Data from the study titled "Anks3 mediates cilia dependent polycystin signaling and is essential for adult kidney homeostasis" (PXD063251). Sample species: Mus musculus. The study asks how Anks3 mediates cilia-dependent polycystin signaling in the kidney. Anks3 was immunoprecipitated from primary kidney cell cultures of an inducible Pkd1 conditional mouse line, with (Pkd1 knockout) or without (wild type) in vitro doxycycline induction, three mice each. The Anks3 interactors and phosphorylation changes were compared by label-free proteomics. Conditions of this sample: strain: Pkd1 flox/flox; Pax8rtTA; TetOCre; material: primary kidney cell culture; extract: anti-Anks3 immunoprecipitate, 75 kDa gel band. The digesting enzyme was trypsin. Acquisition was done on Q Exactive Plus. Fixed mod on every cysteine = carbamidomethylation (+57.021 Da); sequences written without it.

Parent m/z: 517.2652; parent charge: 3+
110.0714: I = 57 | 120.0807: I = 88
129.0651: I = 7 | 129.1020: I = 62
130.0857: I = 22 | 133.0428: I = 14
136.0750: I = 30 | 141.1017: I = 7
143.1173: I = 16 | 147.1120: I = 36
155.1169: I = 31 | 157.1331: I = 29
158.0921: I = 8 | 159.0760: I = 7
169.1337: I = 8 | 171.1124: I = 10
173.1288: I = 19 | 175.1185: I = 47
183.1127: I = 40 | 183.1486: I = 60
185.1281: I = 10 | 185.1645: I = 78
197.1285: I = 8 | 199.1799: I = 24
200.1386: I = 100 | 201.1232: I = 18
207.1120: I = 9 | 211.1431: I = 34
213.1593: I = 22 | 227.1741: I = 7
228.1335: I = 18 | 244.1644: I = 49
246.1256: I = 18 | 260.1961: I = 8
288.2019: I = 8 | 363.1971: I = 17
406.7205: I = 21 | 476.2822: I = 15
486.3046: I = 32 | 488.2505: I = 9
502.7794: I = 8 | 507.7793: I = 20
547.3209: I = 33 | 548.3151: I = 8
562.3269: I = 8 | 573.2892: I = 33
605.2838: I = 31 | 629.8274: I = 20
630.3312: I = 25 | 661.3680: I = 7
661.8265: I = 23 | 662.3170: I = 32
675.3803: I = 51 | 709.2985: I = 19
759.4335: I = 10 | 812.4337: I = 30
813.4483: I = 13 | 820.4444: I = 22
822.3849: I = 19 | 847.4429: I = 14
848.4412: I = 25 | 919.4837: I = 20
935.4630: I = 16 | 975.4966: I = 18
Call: NLLSM(+15.99)YHQALSTR - 99%
Elemental formula: C66H108N20O21S | Error: +1.2 ppm | Matched intensity: 36% | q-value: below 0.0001 | Neutral mass: 1548.774 Da
Ion assignments: 200.14 [a2], 110.07 [immonium H], 675.38 [y6], 175.12 [y1], 573.29 [y10-CH4SO^2], 547.32 [y5], 605.28 [y10^2], 812.43 [y7], 136.08 [immonium Y], 630.33 [y11-CH4SO^2+i], 661.83 [y11^2], 406.72 [y7^2], 629.83 [y11-CH4SO^2], 228.13 [b2], 975.50 [y8], 363.20 [y3], 476.28 [y4], 488.25 [y8^2], 158.09 [y1-NH3]